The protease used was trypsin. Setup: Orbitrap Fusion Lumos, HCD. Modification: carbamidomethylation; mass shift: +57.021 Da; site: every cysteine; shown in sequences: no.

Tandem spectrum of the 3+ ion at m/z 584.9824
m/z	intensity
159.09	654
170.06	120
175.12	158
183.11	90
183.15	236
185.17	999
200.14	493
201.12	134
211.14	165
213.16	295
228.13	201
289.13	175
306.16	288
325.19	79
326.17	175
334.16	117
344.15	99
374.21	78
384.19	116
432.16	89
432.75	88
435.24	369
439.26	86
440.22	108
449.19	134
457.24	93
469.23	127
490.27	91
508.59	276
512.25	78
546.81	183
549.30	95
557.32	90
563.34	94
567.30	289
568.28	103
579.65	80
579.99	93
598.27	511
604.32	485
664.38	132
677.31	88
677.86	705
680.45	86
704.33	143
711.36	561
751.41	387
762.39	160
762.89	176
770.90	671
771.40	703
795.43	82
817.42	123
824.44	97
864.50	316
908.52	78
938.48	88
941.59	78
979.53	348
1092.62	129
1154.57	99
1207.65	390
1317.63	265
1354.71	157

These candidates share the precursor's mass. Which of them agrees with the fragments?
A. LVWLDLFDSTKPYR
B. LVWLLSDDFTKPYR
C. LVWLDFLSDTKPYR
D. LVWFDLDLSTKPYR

Answer: D, LVWFDLDLSTKPYR. Matched b and y ions by option: 9 for A, 8 for B, 10 for C and 17 for D.

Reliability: near certain, 99%
Peak identities:
185.17 a2
677.86 y11++
771.40 y12++ iso1
770.90 y12++
159.09 Imm-W
604.32 y10++
1207.65 y10
751.41 y6
435.24 y3
979.53 y8
864.50 y7
213.16 b2
306.16 internal WF-CO
546.81 y9++
762.89 y12-NH3++ iso1
762.39 y12-NH3++
175.12 y1
1354.71 y11
201.12 internal LS
449.19 internal WFD
664.38 y5
1092.62 y9
334.16 internal WF
344.15 internal DLD
563.34 y4
490.27 y8++
183.11 internal LS-H2O
432.75 y7++